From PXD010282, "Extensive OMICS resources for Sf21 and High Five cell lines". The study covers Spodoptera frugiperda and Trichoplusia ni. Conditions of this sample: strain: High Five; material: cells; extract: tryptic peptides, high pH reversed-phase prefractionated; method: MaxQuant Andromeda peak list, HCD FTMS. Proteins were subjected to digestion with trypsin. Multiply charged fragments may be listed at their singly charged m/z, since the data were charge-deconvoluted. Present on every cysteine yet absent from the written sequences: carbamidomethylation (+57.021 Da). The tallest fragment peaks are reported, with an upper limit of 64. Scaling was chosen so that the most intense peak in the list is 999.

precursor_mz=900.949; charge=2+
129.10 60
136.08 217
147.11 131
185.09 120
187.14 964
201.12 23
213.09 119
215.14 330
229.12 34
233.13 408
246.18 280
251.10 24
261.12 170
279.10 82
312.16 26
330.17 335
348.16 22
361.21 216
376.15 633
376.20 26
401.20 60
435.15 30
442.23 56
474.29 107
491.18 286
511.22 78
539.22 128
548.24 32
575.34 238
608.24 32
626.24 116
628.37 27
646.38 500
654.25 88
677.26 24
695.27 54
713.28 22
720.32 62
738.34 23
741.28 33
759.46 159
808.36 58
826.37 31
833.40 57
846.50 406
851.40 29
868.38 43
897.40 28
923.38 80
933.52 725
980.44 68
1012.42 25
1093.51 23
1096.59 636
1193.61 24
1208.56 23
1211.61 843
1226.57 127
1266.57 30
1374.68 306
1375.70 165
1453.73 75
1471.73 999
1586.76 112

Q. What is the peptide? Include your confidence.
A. {"TLDPYDYSSIATIDVK": 0.99}

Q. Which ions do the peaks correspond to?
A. 1471.73 -> y13 | 187.14 -> a2 | 1211.61 -> y11 | 933.52 -> y9 | 1096.59 -> y10 | 376.15 -> DPY internal | 646.38 -> y6 | 233.13 -> PY-CO internal | 846.50 -> y8 | 330.17 -> b3 | 215.14 -> b2 | 1374.68 -> y12 | 491.18 -> DPYD internal | 246.18 -> y2 | 575.34 -> y5 | 136.08 -> Imm-Y | 361.21 -> y3 | 261.12 -> PY internal | 759.46 -> y7 | 147.11 -> y1 | 539.22 -> PYDY internal | 1226.57 -> b11 | 185.09 -> DP-CO internal | 213.09 -> DP internal | 626.24 -> PYDYS internal | 1586.76 -> y14 | 474.29 -> y4 | 279.10 -> YD internal | 1453.73 -> y13-H2O | 401.20 -> ATID internal | 129.10 -> y1-H2O | 868.38 -> b7 | 229.12 -> LD internal | 628.37 -> y6-H2O | 312.16 -> b3-H2O | 251.10 -> YS internal | 1193.61 -> y11-H2O | 201.12 -> SI internal | 713.28 -> PYDYSS internal

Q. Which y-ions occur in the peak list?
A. y1, y2, y3, y4, y5, y6, y7, y8, y9, y10, y11, y12, y13 and y14.